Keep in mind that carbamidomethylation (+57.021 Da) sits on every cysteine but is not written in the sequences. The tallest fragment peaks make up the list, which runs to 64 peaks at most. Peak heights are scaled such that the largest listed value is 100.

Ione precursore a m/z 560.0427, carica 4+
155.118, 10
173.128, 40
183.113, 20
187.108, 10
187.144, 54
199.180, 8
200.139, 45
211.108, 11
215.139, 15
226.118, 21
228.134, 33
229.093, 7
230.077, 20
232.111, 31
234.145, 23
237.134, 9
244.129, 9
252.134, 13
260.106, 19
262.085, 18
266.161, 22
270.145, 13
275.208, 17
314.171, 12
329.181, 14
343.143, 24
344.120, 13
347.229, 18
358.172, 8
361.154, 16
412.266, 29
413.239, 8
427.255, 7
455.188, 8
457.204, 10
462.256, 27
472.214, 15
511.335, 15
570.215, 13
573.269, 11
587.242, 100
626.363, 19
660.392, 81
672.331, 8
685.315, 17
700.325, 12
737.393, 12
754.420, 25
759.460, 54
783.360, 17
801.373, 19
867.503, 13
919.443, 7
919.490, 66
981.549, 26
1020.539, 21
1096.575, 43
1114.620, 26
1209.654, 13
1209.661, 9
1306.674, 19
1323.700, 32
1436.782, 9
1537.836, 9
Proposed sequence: DKNNDITINLDNIQDVHKK (high)
Mods: none | Error: -1.4 ppm | Backbone bonds with an ion: 16 of 18 | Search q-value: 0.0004 | From protein: Mediator of RNA polymerase II transcription subunit 17, putative (PF3D7_0520200, Q8I3Q8) | Measured neutral mass: 2236.142 Da | Order taken from the database: D1-K2
Identified fragments: 587.242 b5; 1096.575 y9; 1323.700 y11; 412.266 y3; 981.549 y8; 754.420 y6; 226.118 b2-H2O; 626.363 y5; 1306.674 y11-NH3; 801.373 b7; 275.208 y2; 783.360 b7-H2O; 511.335 y4; 472.214 b4; 329.181 int(TIN); 344.120 int(NND); 570.215 b5-NH3; 867.503 y7; 700.325 b6; 737.393 y6-NH3; 457.204 int(NNDI); 244.129 b2; 1209.661 y10; 1436.782 y12; 1537.836 y13; 455.188 b4-NH3; 358.172 b3; 672.331 a6
Likely co-fragmented peptide: VTCVVVDISK (2+), giving 234.145 y2; 347.229 y3; 361.154 b3; 462.256 y4; 660.392 y6; 759.460 y7; 919.490 y8; 1020.539 y9

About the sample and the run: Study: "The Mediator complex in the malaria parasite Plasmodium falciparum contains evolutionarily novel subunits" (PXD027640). The sample material stems from Plasmodium falciparum 3D7. Recorded for this sample: strain: 3D7; genotype: PfMed31 HA-tagged; treatment: bait: PfMed31-HA. Protease: trypsin. Acquisition instrument: Q Exactive.